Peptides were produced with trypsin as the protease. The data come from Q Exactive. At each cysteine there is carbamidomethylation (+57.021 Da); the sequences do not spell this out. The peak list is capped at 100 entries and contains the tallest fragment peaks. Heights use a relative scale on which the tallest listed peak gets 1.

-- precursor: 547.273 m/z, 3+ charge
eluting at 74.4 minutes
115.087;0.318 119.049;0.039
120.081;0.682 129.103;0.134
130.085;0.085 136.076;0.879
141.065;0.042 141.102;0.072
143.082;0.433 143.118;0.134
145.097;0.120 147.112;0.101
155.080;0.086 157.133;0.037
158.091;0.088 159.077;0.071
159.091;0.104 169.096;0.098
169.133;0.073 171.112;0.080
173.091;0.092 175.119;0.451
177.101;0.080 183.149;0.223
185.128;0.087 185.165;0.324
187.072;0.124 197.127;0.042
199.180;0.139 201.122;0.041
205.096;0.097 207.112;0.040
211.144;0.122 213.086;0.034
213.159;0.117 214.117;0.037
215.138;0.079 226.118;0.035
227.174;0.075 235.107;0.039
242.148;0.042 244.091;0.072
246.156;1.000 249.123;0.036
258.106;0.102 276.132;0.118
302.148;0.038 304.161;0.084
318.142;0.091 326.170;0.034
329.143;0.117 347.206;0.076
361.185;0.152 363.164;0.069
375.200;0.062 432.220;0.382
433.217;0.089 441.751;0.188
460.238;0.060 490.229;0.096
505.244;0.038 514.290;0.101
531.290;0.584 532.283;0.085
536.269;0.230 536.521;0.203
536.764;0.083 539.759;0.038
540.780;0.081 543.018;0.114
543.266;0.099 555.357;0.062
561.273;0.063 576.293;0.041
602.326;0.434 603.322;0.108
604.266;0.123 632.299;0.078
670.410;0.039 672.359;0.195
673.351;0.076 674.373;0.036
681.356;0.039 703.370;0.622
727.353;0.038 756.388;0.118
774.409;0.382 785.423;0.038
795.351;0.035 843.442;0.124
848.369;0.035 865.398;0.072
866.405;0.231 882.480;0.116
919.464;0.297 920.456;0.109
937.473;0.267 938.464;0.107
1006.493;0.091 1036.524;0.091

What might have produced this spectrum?
1) AAADAGFVYATAVADAR	near certain, 99%

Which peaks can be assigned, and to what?
y1: 175.12
y2: 246.16
y3: 361.19
y4: 432.22
y5: 531.29
y6: 602.33
y7: 703.37
y8: 774.41
y9: 937.47
b2: 143.08
b3: 214.12
b4: 329.14
b7: 604.27
b9: 866.41
y1-NH3: 158.09
y9-H2O: 919.46
y9-NH3: 920.46
y9-H2O²⁺: 460.24
a2: 115.09
internal-AV-CO: 143.12
internal-AT-CO: 145.10
internal-AT-H2O: 155.08
internal-AD-CO: 159.08
internal-AV: 171.11
internal-AT: 173.09
internal-GF-CO: 177.10
internal-AD: 187.07
internal-GF: 205.10
internal-YA-CO: 207.11
internal-YA: 235.11
internal-AVA: 242.15
internal-DAG: 244.09
internal-AAD: 258.11
internal-AGF: 276.13
internal-AGFV: 375.20
F immonium: 120.08
Y immonium: 136.08

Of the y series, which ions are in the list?
y1, y2, y3, y4, y5, y6, y7, y8 and y9.

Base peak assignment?
m/z 246.156, ion y2, the last 2 residues (AR), charge 1+.

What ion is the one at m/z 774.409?
m/z 774.409 represents y8, namely the last 8 residues (ATAVADAR), charge 1+.